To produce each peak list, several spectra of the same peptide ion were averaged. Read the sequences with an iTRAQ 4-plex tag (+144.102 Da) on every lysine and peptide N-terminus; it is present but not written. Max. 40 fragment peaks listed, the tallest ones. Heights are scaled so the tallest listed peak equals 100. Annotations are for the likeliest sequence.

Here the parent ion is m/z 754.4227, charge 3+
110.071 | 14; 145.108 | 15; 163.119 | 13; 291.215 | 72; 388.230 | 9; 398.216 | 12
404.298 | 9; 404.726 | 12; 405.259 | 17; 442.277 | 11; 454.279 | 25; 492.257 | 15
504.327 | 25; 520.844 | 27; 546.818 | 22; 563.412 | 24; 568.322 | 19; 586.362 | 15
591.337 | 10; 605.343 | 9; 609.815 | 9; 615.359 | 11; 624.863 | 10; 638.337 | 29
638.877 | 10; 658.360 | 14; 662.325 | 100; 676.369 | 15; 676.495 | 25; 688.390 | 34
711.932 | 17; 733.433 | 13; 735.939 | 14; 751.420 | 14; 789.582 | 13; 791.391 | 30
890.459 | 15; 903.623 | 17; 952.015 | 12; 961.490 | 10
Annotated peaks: 291.215 y1, 563.412 y2, 676.495 y3, 789.582 y4, 903.623 y5, 520.844 y6++, 586.362 y7++, 735.939 y10++, 952.015 y14++, 676.369 b5, 791.391 b6, 890.459 b7, 961.490 b8, 442.277 b3-H2O, 110.071 immonium H, 145.108 whole tag
Best hit: TITSEDVAEMHNILKK
Probability: 0.99
Competing matches: none found
Chemical formula: C90[13C]9H169N24[15N]3O30S
Calculated mass: 2260.2462 Da
Bonds covered: 12 of 15

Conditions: Sample organism: Plasmodium falciparum. Tandem mass spectra were obtained by HCD.